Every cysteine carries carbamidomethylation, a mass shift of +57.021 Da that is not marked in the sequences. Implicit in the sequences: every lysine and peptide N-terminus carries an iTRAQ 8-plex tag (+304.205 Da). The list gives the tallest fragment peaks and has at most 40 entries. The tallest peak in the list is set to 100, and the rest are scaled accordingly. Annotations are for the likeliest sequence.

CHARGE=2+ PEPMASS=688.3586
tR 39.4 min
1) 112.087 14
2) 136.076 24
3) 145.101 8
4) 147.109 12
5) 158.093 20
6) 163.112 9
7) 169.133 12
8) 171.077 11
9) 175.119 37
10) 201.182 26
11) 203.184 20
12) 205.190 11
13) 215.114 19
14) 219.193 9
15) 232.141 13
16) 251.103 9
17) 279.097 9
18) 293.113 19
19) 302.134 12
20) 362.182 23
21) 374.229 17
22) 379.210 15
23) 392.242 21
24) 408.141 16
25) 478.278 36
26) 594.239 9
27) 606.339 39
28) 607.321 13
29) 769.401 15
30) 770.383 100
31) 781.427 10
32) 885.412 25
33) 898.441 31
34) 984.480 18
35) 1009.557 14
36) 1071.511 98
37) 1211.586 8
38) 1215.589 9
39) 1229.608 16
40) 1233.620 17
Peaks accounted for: [(112.087, "imm R-NH3"), (136.076, "imm Y"), (158.093, "y1-NH3"), (175.119, "y1"), (215.114, "y2-NH3"), (232.141, "y2"), (251.103, "internal-DY-CO"), (279.097, "internal-DY"), (293.113, "internal-YE"), (362.182, "y3-NH3"), (379.210, "y3"), (392.242, "b1"), (408.141, "internal-DYE"), (478.278, "y4"), (606.339, "b3"), (607.321, "y5"), (769.401, "b4"), (770.383, "y6"), (885.412, "y7"), (898.441, "b5"), (984.480, "y8")]
Likeliest peptide: SVDYEVFGR
Chance of being right: 99%
Other candidates: none
Elemental formula: C55[13C]7H94N15[15N]O19 | Precursor mass error: -4.3 ppm | Matched intensity: 61% | Bond coverage: 8 of 8 | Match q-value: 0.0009 | Stretches of unproven order: none

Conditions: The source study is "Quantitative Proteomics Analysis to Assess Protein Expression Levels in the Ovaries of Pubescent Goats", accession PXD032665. The sample was sourced from Capra hircus. The sample: strain: Anhui white goat; material: ovary; itraq mix: prepubertal and pubertal ovaries. The protease here was trypsin. Acquisition was done on Q Exactive HF.